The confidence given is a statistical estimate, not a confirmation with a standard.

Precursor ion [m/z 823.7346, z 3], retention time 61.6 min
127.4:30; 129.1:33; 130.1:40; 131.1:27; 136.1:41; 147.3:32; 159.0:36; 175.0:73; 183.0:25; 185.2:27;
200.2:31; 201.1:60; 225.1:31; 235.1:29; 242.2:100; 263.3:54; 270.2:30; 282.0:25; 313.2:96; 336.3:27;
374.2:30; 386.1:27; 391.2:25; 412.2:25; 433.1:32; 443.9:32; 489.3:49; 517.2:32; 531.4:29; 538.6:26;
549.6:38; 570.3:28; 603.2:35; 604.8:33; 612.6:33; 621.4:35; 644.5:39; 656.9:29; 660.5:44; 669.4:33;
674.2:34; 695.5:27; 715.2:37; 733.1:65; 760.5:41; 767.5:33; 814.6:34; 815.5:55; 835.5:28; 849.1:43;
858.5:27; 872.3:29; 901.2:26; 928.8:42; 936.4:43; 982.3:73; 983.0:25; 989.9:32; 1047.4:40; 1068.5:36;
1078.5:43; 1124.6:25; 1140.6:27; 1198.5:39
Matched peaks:
immonium Y	136.1
y1	175.0
b2	242.2
b3	313.2
y3	374.2
b4	412.2
y4	489.3
y10++	570.3
b13-H2O++	656.9
b6	674.2
y6	733.1
y16++	849.1
y9	1068.5
Putative IDs:
  IQAVVYVAGAENDASFTEDDAKR (confidence 99%)
Modified residues: none; Theoretical neutral mass: 2468.1819 Da; Precursor error: +0.0 ppm; Intensity explained: 27%; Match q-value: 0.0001; Source protein: Hydrolase (MSMEG_2669, A0QVR8); Position in protein: 172-194; Organism: Mycolicibacterium smegmatis

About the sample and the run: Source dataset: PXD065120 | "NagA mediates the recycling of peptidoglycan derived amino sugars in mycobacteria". Taxon: Mycolicibacterium smegmatis. The proteins had been digested by trypsin. The data come from Orbitrap Fusion. MS2 resolution: low (0.5 m/z tolerance).